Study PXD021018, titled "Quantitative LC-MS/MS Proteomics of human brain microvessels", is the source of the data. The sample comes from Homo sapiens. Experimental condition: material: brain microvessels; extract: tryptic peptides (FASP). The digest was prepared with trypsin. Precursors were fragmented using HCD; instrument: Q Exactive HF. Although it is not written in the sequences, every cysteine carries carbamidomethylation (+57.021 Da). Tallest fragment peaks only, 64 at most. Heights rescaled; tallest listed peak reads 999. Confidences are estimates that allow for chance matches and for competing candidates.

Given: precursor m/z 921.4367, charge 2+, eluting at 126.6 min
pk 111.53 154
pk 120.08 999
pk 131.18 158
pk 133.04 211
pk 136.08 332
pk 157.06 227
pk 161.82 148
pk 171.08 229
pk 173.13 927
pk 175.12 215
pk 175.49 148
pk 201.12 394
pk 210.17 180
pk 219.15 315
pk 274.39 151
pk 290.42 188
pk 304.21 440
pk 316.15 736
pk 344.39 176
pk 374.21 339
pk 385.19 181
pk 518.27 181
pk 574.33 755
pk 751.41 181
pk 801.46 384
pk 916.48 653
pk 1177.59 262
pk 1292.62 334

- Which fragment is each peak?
  175.12 y1 +R; 374.21 y3 +AQ; 574.33 y5 +SL; 801.46 y7 +NI; 916.48 y8 +D; 1177.59 y10 +NF; 1292.62 y11 +D; 201.12 b2 +SI; 316.15 b3 +D; 173.13 a2; 120.08 F immonium; 136.08 Y immonium

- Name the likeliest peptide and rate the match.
  SIDAYDNFDNISLAQR
How sure: almost certain
Lower-ranked matches: n/a

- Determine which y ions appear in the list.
  y1, y3, y5, y7, y8, y10 and y11.

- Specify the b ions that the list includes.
  b2 and b3.